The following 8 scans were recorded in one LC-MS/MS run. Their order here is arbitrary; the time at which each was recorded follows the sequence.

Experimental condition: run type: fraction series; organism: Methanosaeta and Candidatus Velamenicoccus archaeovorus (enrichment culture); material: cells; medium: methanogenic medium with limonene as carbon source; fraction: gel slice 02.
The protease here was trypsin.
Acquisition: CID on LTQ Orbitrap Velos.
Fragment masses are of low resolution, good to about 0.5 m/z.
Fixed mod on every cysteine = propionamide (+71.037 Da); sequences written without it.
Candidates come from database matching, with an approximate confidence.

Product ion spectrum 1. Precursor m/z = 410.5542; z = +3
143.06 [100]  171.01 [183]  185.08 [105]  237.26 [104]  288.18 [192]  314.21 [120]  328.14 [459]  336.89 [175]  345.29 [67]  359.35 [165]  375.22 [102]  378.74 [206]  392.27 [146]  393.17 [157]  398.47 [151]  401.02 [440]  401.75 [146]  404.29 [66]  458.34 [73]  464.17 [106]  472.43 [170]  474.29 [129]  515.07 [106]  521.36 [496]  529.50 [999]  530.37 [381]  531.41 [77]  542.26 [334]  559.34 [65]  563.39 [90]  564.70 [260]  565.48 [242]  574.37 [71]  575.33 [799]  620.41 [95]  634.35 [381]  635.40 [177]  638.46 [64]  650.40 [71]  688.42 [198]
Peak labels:
375.22: y3+ +NNK
474.29: y4+ +V
575.33: y5+ +T
288.18: y5++
688.42: y6+ +I
171.01: b2+ +AV
328.14: b7++
378.74: b8++ +T
143.06: a2+
542.26: b6+ or b11++
Ranking:
1. AVDANAITVNNK 99%
RT: 25.1 min

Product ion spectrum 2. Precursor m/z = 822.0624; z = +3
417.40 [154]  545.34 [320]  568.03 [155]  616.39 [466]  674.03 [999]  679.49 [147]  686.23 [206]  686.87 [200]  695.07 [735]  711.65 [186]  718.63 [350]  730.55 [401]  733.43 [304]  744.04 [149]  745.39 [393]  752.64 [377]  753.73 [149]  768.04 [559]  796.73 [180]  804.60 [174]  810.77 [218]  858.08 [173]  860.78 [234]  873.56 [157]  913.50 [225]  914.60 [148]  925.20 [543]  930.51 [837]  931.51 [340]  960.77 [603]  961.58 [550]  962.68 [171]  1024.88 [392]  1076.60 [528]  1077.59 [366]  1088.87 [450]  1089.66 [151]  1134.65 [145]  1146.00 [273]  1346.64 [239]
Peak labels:
417.40: y3+ +QNR
545.34: y4+ +Q
616.39: y5+ +A
745.39: y6+ +E
873.56: y7+ +Q
930.51: y8+ +G
695.07: y12++
752.64: y13++ +D
733.43: b6+
1076.60: b9+ +DLD
718.63: b12++ +PDF
768.04: b13++ +V
796.73: b14++ +G
860.78: b15++ +Q
925.20: b16++ +E
960.77: b17++ +A
1024.88: b18++ +Q
1088.87: b19++ +Q
1146.00: b20++ +N
913.50: y8-NH3+
914.60: y8-NH3+ isotope
931.51: y8+ isotope
1077.59: b9+ isotope
Ranking:
1. NYDKVIDLDPDFVGQEAQQNR 99%
RT: 57.1 min

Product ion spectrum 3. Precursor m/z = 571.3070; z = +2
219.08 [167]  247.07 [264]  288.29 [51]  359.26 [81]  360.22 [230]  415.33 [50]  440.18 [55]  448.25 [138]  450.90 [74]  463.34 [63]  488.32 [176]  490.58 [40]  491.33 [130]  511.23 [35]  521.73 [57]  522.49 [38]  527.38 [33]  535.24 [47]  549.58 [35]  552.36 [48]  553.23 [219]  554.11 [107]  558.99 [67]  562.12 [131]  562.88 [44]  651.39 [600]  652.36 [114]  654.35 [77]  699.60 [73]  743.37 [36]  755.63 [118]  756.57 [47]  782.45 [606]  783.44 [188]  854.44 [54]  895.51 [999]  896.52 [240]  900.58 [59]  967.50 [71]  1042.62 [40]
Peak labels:
288.29: y2+ +LR
359.26: y3+ +A
488.32: y4+ +E
651.39: y5+ +Y
782.45: y6+ +M
895.51: y7+ +L
448.25: y7++
1042.62: y8+ +F
521.73: y8++
247.07: b2+ +VF
360.22: b3+ +L
491.33: b4+ +M
654.35: b5+ +Y
783.44: b6+ +E
854.44: b7+ +A
967.50: b8+ +L
219.08: a2+
463.34: a4+
562.12: precursor-H2O++
652.36: y5+ isotope
896.52: y7+ isotope
Ranking:
1. VFLMYEALR 99%
RT: 58.5 min

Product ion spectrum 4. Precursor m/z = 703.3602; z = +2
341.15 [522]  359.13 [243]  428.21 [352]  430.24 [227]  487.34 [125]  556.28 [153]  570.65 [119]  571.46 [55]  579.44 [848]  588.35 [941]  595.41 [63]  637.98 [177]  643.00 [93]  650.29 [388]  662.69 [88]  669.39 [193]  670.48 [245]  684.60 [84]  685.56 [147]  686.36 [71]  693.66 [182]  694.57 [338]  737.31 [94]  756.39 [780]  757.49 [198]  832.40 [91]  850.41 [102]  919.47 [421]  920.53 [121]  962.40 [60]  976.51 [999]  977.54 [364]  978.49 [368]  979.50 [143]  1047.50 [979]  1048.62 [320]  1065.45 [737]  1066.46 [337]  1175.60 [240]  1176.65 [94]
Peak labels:
428.21: y4+
556.28: y5+ +Q
669.39: y6+ +L
756.39: y7+ +S
919.47: y8+ +Y
976.51: y9+ +G
1047.50: y10+ +A
1175.60: y11+ +Q
588.35: y11++
637.98: y12++ +V
359.13: b3+ +MVQ
430.24: b4+ +A
487.34: b5+ +G
650.29: b6+ +Y
737.31: b7+ +S
850.41: b8+ +L
978.49: b9+ +Q
1065.45: b10+ +S
832.40: b8-H2O+
341.15: y3+ or b3-H2O+
694.57: precursor-H2O++
757.49: y7+ isotope
920.53: y8+ isotope
977.54: y9+ isotope
979.50: b9+ isotope
1048.62: y10+ isotope
1066.46: b10+ isotope
1176.65: y11+ isotope
Ranking:
1. MVQAGYSLQSPPK 99%
RT: 31.6 min

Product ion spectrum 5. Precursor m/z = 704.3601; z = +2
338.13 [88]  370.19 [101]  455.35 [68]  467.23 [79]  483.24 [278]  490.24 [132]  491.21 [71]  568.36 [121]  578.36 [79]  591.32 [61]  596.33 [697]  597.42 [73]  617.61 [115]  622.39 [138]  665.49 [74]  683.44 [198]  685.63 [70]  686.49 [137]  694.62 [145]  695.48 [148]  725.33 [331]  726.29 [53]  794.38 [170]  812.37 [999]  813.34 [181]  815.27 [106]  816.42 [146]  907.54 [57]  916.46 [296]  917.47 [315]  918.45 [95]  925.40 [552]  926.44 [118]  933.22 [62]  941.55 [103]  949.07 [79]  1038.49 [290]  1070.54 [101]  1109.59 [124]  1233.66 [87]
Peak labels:
338.13: y2+ +YR
467.23: y3+ +E
725.33: y5+ +EE
812.37: y6+ +S
925.40: y7+ +L
1038.49: y8+ +L
1109.59: y9+ +A
370.19: b5+
483.24: b6+ +L
683.44: b8+ +LS
941.55: b10+ +EE
1070.54: b11+ +E
1233.66: b12+ +Y
907.54: y7-H2O+
665.49: b8-H2O+
455.35: a6+
568.36: a7+
596.33: b7+ or y4+
794.38: y6-H2O+ or b9-H2O+
695.48: precursor-H2O++
726.29: y5+ isotope
813.34: y6+ isotope
926.44: y7+ isotope
Ranking:
1. GGALALLSEEEYR 99%
RT: 53.8 min

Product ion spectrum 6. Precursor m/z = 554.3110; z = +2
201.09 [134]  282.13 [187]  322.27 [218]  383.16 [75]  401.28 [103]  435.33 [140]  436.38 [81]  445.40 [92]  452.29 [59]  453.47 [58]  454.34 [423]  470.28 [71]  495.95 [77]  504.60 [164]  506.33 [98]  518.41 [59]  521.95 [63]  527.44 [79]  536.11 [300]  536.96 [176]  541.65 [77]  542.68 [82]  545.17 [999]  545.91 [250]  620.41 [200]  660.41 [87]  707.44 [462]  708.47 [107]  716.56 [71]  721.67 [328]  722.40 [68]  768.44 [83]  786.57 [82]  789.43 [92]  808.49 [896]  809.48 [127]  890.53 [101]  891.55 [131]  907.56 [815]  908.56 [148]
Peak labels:
322.27: y2+ +FR
435.33: y3+ +I
506.33: y4+ +A
620.41: y5+ +N
707.44: y6+ +S
808.49: y7+ +T
907.56: y8+ +V
454.34: y8++
201.09: b2+ +VT
401.28: b4+ +VT
786.57: b8+
890.53: y8-NH3+
445.40: y8-H2O++
495.95: y9-H2O++
282.13: b3-H2O+
383.16: b4-H2O+
470.28: b5-H2O+
768.44: b8-H2O+
545.17: precursor-H2O++
708.47: y6+ isotope
809.48: y7+ isotope
908.56: y8+ isotope
Ranking:
1. VTVTSNAIFR 99%
RT: 37.4 min

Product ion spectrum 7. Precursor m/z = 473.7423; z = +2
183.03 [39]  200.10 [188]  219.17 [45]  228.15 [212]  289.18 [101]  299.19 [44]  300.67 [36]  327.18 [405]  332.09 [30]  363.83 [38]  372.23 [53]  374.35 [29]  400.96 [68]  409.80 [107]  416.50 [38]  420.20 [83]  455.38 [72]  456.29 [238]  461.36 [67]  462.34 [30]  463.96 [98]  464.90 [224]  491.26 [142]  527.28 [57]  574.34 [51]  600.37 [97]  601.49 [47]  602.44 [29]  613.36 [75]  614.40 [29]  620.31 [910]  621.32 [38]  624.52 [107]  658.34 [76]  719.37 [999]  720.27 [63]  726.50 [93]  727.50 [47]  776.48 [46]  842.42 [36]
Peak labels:
289.18: y3+ +GGR
420.20: y4+ +M
491.26: y5+ +A
620.31: y6+ +E
719.37: y7+ +V
228.15: b2+ +NL
327.18: b3+ +V
456.29: b4+ +E
527.28: b5+ +A
658.34: b6+ +M
200.10: a2+
299.19: a3+
464.90: precursor-H2O++
621.32: y6+ isotope
720.27: y7+ isotope
Ranking:
1. NLVEAMGGR 99%
RT: 33.5 min

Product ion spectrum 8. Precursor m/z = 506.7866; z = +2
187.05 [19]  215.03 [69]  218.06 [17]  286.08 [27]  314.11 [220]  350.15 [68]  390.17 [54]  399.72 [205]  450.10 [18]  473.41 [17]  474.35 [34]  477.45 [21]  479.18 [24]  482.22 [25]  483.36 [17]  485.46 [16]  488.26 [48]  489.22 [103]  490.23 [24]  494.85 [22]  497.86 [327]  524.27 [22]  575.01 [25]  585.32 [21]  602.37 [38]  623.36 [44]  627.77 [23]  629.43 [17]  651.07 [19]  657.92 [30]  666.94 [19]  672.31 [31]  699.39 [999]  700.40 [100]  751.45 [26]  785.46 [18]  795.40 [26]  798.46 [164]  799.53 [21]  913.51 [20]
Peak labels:
390.17: y4+
489.22: y5+ +V
602.37: y6+ +I
699.39: y7+ +P
350.15: y7++
798.46: y8+ +V
399.72: y8++
215.03: b2+ +VD
314.11: b3+ +V
524.27: b5+ +PI
623.36: b6+ +V
795.40: b8+ +GD
585.32: y6-NH3+
187.05: a2+
286.08: a3+
497.86: precursor-H2O++
490.23: y5+ isotope
700.40: y7+ isotope
799.53: y8+ isotope
Ranking:
1. VDVPIVGDAK 99%
RT: 40.6 min